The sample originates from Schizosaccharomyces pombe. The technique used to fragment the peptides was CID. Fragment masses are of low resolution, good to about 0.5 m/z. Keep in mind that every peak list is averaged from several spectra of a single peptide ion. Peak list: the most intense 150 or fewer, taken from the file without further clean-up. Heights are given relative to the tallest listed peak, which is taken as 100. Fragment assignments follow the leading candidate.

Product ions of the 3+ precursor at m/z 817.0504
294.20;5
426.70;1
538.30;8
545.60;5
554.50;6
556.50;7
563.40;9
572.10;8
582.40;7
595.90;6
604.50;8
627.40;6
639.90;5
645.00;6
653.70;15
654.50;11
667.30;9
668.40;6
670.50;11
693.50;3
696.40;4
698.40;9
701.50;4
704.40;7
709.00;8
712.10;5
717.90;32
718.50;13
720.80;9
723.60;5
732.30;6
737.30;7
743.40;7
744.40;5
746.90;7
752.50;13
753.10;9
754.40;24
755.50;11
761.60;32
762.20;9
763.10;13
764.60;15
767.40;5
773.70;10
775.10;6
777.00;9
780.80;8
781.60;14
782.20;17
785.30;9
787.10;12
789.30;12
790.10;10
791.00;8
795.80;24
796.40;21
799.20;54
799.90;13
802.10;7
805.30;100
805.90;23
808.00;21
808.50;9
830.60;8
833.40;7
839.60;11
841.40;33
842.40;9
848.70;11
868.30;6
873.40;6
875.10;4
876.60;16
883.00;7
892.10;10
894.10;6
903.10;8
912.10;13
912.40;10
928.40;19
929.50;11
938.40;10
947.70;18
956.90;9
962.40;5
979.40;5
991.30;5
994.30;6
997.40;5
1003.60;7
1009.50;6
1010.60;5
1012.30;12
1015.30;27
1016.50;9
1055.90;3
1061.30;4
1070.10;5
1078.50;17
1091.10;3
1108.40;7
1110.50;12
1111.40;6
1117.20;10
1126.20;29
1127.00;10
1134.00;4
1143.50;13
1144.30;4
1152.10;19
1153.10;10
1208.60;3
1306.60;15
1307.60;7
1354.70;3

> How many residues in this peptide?
23 residues long.

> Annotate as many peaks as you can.
294.20 y2, 538.30 y4, 604.50 b12(2+), 627.40 b6, 653.70 b13(2+), 667.30 y5, 670.50 y12(2+), 698.40 b7, 717.90 b14(2+), 720.80 y13(2+), 737.30 y6-NH3, 752.50 b15-H2O(2+), 754.40 y6, 755.50 y6+i, 761.60 b15(2+), 767.40 b8-H2O, 785.30 b8, 789.30 y14(2+), 805.30 b16(2+), 839.60 b17-H2O(2+), 841.40 y7, 842.40 y7+i, 848.70 b17(2+), 876.60 y16(2+), 892.10 b18(2+), 912.10 y17(2+), 928.40 y8, 929.50 y8+i, 947.70 y18(2+) or b19-H2O(2+), 956.90 b19(2+), 997.40 y9-H2O, 1009.50 b10, 1012.30 y19(2+), 1015.30 y9, 1078.50 b21(2+), 1110.50 b11, 1111.40 b11+i, 1126.20 y21(2+), 1143.50 y10, 1144.30 y10+i, 1152.10 b22(2+), 1306.60 b13, 1307.60 b13+i

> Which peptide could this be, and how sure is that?
VVDLEAASSHTPVQSSSSEDEFK, probability 99%

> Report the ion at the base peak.
You are looking at b16(2+) at m/z 805.30, which corresponds to the first 16 residues (VVDLEAASSHTPVQSS), charge 2+.